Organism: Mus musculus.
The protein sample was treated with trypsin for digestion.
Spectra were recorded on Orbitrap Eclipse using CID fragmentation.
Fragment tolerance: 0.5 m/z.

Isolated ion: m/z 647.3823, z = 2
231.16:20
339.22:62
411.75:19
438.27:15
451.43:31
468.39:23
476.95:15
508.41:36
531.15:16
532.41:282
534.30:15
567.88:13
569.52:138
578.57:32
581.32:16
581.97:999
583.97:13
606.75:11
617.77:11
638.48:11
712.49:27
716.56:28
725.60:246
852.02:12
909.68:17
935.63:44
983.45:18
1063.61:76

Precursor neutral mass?
Evaluating 2 × (m/z − 1.00728) gives 1292.750 Da.

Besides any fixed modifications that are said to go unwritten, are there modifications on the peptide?
Yes, it carries a TMTpro tag on the N-terminus.

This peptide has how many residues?
Residue count: 9.

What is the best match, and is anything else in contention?
[TMTpro]-AAMFPLQVL
Est. probability: 99%

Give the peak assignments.
m/z 725.60: b4
m/z 569.52: y5
m/z 1063.61: b7
m/z 935.63: b6
m/z 578.57: b3
m/z 716.56: y6
m/z 231.16: y2

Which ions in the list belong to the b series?
b3, b4, b6 and b7.